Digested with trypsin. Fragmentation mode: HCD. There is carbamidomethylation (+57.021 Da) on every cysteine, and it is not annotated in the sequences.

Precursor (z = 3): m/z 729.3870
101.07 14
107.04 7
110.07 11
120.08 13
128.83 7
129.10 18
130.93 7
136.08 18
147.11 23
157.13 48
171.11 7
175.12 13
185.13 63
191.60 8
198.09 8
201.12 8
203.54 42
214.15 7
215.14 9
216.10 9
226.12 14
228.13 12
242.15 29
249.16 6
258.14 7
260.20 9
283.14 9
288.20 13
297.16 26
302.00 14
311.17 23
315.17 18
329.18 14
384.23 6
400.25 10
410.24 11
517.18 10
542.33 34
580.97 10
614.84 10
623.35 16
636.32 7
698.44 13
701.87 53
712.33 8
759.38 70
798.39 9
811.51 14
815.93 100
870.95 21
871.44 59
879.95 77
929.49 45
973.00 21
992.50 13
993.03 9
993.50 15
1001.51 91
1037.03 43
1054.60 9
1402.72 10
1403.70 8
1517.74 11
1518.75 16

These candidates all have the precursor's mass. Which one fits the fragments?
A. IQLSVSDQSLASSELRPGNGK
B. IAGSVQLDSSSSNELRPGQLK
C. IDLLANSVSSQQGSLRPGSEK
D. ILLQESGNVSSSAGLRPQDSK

B fits best. Matched b and y ions per candidate: 6 for A, 21 for B, 2 for C and 2 for D.

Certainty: confident, 99%
Marked peaks: 815.93 -> y15++ | 1001.51 -> y19++ | 879.95 -> y16++ | 759.38 -> y14++ | 185.13 -> b2 | 871.44 -> b9 | 701.87 -> y13++ | 157.13 -> a2 | 929.49 -> y17++ | 1037.03 -> y20++ | 542.33 -> y5 | 242.15 -> b3 | 297.16 -> internal-SVQ-H2O | 311.17 -> b4-H2O | 147.11 -> y1 | 973.00 -> y18++ | 870.95 -> y16-H2O++ | 129.10 -> y1-H2O | 315.17 -> internal-SVQ | 1518.75 -> y14 iso1 | 101.07 -> immonium Q | 811.51 -> y7 | 329.18 -> b4 | 698.44 -> y6 | 992.50 -> y19-H2O++ | 228.13 -> internal-VQ | 1517.74 -> y14 | 410.24 -> b5-H2O | 1402.72 -> y13 | 614.84 -> y11++ | 1054.60 -> y9 | 260.20 -> y2 | 283.14 -> internal-PGQ | 216.10 -> internal-AGS | 198.09 -> internal-AGS-H2O | 214.15 -> a3